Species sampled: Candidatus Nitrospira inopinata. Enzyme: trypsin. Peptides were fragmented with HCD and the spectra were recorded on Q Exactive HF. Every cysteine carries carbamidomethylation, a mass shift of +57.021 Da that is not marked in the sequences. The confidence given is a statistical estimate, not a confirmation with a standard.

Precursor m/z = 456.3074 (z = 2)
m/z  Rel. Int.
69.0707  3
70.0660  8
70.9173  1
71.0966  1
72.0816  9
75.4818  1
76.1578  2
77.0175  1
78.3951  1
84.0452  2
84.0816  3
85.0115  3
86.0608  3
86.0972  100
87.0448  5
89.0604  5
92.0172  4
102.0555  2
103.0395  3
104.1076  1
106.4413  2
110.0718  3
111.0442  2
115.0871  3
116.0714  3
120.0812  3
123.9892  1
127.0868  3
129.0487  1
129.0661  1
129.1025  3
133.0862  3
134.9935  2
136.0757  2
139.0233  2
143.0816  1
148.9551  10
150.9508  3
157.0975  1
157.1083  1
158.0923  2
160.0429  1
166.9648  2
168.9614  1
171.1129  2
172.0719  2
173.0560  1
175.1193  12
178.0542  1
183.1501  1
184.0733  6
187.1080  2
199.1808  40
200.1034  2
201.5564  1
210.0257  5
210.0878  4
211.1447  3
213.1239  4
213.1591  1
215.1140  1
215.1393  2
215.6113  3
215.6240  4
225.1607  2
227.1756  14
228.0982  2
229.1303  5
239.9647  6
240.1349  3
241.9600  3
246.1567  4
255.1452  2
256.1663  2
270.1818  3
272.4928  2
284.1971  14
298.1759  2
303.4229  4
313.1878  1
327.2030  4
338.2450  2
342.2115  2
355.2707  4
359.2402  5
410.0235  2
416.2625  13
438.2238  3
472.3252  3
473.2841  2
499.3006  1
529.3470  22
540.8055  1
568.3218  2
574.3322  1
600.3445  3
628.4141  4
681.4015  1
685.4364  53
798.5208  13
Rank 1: ILGVLGIAR
Certainty: 99%
Elemental formula: C42H78N12O10 | Theoretical neutral mass: 910.5964 Da | Error: +4.2 ppm | Species: Candidatus Nitrospira | Observed mass: 910.600 Da | Residues whose order the peaks leave open: none
Assigned peaks:
  175.1193 y1
  246.1567 y2
  359.2402 y3
  416.2625 y4
  529.3470 y5
  628.4141 y6
  685.4364 y7
  798.5208 y8
  227.1756 b2
  284.1971 b3
  157.1083 y1-18
  158.0923 y1-17
  229.1303 y2-17
  342.2115 y3-17
  199.1808 a2
  129.1025 internal GV-28
  157.0975 internal GV
  171.1129 internal LG
  213.1591 internal VL
  270.1818 internal LGV
  327.2030 internal GVLG
  72.0816 imm. V
  86.0972 imm. L/I